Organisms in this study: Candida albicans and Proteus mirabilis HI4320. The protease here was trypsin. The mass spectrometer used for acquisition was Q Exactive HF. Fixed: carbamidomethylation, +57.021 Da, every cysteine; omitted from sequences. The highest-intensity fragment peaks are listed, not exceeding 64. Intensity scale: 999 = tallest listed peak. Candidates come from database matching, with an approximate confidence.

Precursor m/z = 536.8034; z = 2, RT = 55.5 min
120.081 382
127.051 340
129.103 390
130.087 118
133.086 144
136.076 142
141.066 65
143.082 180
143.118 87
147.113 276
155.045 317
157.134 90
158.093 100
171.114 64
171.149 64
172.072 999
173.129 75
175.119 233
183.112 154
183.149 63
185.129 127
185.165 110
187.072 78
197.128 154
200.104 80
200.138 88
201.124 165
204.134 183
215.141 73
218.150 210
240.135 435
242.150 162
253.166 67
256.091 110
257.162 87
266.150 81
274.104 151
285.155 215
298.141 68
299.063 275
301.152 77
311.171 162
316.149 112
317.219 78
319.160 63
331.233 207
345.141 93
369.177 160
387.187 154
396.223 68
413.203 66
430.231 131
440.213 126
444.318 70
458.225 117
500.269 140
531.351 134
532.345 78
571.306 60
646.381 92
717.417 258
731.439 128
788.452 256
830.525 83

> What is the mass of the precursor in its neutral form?
Computed: 1071.592 Da. Method: (m/z − 1.00728) × 2.

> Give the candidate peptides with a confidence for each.
1. GNLAADSLLAK, probability 0.99

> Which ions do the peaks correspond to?
y1	147.11
y2	218.15
y3	331.23
y4	444.32
y5	531.35
y6	646.38
y7	717.42
y8	788.45
b2	172.07
b3	285.16
y1-H2O	129.10
y1-NH3	130.09
y2-H2O	200.14
y2-NH3	201.12
b2-NH3	155.05
a3	257.16
internal ADS-H2O	256.09
internal ADS	274.10
internal DSL-H2O	298.14
internal DSL	316.15
internal AADS	345.14
internal ADSL	387.19

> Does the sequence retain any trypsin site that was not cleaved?
Missed sites: 0.

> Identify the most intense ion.
For m/z 172.072, the assignment is b2: the first 2 residues (GN), charge 1+.